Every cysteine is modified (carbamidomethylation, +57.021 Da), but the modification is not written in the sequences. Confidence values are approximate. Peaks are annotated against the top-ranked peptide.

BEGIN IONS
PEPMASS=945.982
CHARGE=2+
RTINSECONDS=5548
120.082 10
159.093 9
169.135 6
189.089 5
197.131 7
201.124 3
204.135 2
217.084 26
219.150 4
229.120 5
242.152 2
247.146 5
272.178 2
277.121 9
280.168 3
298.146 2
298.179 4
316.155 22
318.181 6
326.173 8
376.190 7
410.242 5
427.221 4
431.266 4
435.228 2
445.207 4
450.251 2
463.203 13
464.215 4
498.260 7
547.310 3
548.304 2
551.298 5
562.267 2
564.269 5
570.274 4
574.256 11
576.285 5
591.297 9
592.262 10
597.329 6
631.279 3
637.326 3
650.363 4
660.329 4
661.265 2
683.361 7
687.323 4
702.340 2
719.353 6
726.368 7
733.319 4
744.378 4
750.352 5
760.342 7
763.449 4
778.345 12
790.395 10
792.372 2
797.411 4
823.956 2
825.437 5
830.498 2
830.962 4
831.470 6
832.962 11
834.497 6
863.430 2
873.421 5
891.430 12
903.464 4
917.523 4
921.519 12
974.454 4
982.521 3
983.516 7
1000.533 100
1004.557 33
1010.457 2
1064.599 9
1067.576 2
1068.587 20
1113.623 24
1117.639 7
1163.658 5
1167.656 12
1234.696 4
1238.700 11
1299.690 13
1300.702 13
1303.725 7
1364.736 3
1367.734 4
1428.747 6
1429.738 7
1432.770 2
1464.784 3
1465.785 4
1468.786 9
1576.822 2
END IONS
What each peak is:
204.135	y2 +GK
318.181	y3 +N
431.266	y4 +I
591.297	y5 +C
719.353	y6 +Q
790.395	y7 +A
903.464	y8 +L
1000.533	y9 +P
1113.623	y10 +L
1299.690	y11 +W
650.363	y11^2
1428.747	y12 +E
217.084	b2 +SE
316.155	b3 +V
592.262	b5 +FE
778.345	b6 +W
891.430	b7 +L
702.340	y6-NH3
983.516	y9-NH3
298.146	b3-H2O
445.207	b4-H2O
574.256	b5-H2O
760.342	b6-H2O
873.421	b7-H2O
189.089	a2
564.269	a5
750.352	a6
201.124	internal-EV-CO
219.150	internal-VF-CO
229.120	internal-EV
247.146	internal-VF
277.121	internal-FE
376.190	internal-EVF
410.242	internal-PLAQ
463.203	internal-FEW
562.267	internal-VFEW
570.274	internal-PLAQC
576.285	internal-FEWL
683.361	internal-PLAQCI
120.082	imm. F
159.093	imm. W
1300.702	y11 M+1
1429.738	y12 M+1
Leading candidate: SEVFEWLPLAQCINGK
Probability: 99%
PTMs: only the fixed ones
Elemental formula: C86H131N21O25S
Theoretical neutral mass: 1889.9346 Da
Matched intensity: 58%
Bond coverage: 13 of 15
Protein's organism: Homo sapiens
Order not shown by the fragments: S1-E2, G15-K16

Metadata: Origin (species): Homo sapiens. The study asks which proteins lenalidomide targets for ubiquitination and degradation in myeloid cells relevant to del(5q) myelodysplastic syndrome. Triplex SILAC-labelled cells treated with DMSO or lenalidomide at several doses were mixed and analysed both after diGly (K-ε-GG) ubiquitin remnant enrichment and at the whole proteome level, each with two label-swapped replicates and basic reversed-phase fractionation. Sample conditions: extract: whole proteome; method: triplex SILAC (light/medium/heavy), basic reversed-phase fractionation, Q Exactive; silac mix: light lenalidomide 1 uM, medium lenalidomide 10 uM, heavy DMSO; fraction: 01. Note that fragmentation was by HCD.